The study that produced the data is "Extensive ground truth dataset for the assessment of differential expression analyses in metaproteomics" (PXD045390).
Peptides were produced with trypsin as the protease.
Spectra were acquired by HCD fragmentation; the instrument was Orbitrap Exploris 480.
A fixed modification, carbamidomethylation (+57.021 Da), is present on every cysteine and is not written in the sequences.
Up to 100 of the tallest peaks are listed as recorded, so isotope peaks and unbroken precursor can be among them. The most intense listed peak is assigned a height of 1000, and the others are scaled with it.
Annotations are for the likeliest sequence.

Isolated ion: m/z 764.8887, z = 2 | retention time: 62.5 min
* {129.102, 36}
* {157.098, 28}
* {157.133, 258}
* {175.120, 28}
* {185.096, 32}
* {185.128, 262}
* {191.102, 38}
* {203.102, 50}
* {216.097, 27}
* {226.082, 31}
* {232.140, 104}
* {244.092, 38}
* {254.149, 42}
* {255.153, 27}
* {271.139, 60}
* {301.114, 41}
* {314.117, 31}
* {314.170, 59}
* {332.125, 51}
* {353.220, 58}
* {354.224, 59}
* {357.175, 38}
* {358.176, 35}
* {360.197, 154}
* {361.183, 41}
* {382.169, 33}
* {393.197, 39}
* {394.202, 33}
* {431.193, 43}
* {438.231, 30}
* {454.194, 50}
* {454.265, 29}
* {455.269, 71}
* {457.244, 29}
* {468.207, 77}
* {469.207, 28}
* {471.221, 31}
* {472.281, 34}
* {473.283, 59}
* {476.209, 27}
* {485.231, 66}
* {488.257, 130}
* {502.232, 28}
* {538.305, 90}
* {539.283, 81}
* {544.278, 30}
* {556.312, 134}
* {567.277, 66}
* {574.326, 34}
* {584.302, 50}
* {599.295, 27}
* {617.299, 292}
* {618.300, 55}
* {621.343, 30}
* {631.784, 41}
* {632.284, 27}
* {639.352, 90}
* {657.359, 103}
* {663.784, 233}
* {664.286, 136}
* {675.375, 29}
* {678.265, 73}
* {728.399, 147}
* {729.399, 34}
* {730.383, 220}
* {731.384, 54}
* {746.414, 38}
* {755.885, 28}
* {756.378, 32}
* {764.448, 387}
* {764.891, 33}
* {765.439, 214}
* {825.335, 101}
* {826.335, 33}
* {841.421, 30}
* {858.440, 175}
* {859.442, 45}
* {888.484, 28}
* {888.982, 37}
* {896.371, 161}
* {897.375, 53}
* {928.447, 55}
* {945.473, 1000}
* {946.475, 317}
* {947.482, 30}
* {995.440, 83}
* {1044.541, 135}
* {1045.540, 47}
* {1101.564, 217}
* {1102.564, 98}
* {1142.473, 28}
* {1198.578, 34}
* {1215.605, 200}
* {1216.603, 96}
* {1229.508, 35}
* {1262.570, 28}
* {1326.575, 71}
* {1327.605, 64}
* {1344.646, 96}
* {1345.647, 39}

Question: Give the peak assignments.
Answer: int GV-CO at 129.102 | int GV at 157.098 | a2 at 157.133 | y1 at 175.120 | b2 at 185.128 | int SQ at 216.097 | int EN-H2O at 226.082 | y2 at 232.140 | int EN at 244.092 | int NGV at 271.139 | int ENG at 301.114 | b3 at 314.170 | int LEN at 357.175 | y4 at 360.197 | b5-NH3 at 468.207 | b5-NH3 isotope at 469.207 | b5 at 485.231 | y5 at 488.257 | b6-NH3 at 567.277 | b6 at 584.302 | y6 at 617.299 | y6 isotope at 618.300 | y7 at 730.383 | y7 isotope at 731.384 | prec-H2O 2+ at 755.885 | prec-NH3 2+ at 756.378 | prec 2+ at 764.891 | y8-NH3 at 841.421 | y8 at 858.440 | y8 isotope at 859.442 | y9-NH3 at 928.447 | y9 at 945.473 | y9 isotope at 946.475 | y9 2nd isotope at 947.482 | y10 at 1044.541 | y10 isotope at 1045.540 | y11 at 1101.564 | y11 isotope at 1102.564 | y12-NH3 at 1198.578 | y12 at 1215.605 | y12 isotope at 1216.603 | y13 at 1344.646 | y13 isotope at 1345.647

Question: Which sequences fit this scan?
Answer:
1. ALENGVSQIEQGAGR (prob. 99%)
Likely also present: TTPSM[Oxidation]VAFSDDGER (2+), giving b2 at 203.102 | y3 at 361.183 | y4 at 476.209 | y6 at 678.265 | y7 at 825.335 | y8 at 896.371 | y9 at 995.440 | y10 at 1142.473 | y11 at 1229.508